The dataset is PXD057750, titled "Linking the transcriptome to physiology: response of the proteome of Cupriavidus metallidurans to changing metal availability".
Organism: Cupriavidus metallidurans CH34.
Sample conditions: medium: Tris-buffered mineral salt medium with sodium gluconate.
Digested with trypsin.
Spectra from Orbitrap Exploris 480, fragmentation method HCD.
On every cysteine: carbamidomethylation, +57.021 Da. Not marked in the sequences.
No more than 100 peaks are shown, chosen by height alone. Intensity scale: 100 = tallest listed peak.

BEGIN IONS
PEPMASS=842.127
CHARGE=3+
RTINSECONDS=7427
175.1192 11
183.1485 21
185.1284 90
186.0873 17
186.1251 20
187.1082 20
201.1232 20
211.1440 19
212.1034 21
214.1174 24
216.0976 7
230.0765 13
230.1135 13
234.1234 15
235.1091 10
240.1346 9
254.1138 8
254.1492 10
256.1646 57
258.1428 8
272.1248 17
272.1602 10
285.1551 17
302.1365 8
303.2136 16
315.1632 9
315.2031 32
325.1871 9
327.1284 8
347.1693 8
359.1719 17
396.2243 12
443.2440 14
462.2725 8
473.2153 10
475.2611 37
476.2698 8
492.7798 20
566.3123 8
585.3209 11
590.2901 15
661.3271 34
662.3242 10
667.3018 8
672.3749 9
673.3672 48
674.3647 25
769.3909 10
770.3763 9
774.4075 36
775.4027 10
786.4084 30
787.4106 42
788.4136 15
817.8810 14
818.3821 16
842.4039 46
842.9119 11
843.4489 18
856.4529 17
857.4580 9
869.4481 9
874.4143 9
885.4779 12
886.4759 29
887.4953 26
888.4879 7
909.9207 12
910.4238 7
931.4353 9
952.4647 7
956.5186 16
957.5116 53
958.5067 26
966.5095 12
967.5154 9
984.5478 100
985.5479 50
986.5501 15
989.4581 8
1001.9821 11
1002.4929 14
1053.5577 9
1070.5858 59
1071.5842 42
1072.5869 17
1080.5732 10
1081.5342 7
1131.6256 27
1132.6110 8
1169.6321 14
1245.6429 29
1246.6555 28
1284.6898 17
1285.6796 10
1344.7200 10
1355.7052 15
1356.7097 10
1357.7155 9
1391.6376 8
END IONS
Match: DFKPIANVANVAN(+0.98)VIAVNPNFPAK
Conf.: good, 95%
Other contenders: -
Elemental formula: C116H182N30O33
Monoisotopic mass: 2523.3486 Da
Intensity explained: 38%
Backbone bonds with an ion: 15 of 23
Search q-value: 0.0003
Source protein: Extra-cytoplasmic Solute Receptor protein (bug, Q1LR19)
Protein positions: 116-139
Species: Cupriavidus metallidurans
Neutral mass: 2523.359 Da
Order not shown by the fragments: D1-F2, K3-A6, N10-V11, P19-N20, P22-K24
Fragment annotation:
201.1232,y2-NH3
235.1091,a2
285.1551,internal-ANV
315.2031,y3
359.1719,internal-PNF
396.2243,internal-PIAN
443.2440,b8^2
462.2725,y4
473.2153,internal-NPNF
585.3209,b11^2
672.3749,b6
673.3672,y6
674.3647,y6 M+1
769.3909,b7-NH3
770.3763,y7-NH3
786.4084,b7
787.4106,y7
788.4136,y7 M+1
869.4481,y8-NH3
885.4779,b8
886.4759,y8
956.5186,b9
957.5116,y9
958.5067,y9 M+1
966.5095,b19-NH3^2
1053.5577,y10-NH3
1070.5858,y10
1071.5842,y10 M+1
1072.5869,y10 M+2
1131.6256,y22^2
1169.6321,b11
1284.6898,y12
1355.7052,b13
1356.7097,b13 M+1
1357.7155,b13 M+2